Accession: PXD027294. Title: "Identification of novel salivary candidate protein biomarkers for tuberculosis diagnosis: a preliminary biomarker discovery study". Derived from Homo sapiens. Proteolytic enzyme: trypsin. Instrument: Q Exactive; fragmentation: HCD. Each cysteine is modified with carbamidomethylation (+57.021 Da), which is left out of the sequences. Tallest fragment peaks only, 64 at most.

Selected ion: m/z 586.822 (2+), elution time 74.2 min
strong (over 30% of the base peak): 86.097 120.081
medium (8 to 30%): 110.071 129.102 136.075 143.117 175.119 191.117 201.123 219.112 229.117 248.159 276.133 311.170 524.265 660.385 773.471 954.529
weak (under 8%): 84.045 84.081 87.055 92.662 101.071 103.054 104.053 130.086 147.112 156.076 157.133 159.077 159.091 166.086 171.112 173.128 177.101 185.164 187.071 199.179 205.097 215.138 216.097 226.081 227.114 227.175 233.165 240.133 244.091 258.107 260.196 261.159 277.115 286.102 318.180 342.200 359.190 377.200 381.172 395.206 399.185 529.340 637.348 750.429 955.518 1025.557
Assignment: FAGFLLFETK 99%
Chemical formula: C59H85N11O14 | Share of listed intensity explained: 60% | Backbone bonds with an ion: 9 of 9 | From protein: Complement C1q tumor necrosis factor-related protein 3 (C1QTNF3, Q9BXJ4) | Residues: 237-246 | Precursor neutral mass: 1171.629 Da | Order taken from the database: none
Peaks accounted for: {"147.112": "y1", "248.159": "y2", "377.200": "y3", "524.265": "y4", "637.348": "y5", "750.429": "y6", "954.529": "y8", "1025.557": "y9", "219.112": "b2", "276.133": "b3", "129.102": "y1-H2O", "130.086": "y1-NH3", "359.190": "y3-H2O", "191.117": "a2", "177.101": "internal-GF-CO", "199.179": "internal-LL-CO", "205.097": "internal-GF", "227.175": "internal-LL", "233.165": "internal-FL-CO", "261.159": "internal-FL", "277.115": "internal-FE", "318.180": "internal-GFL", "84.045": "immonium E-H2O", "84.081": "immonium K-NH3", "86.097": "immonium L/I", "120.081": "immonium F"}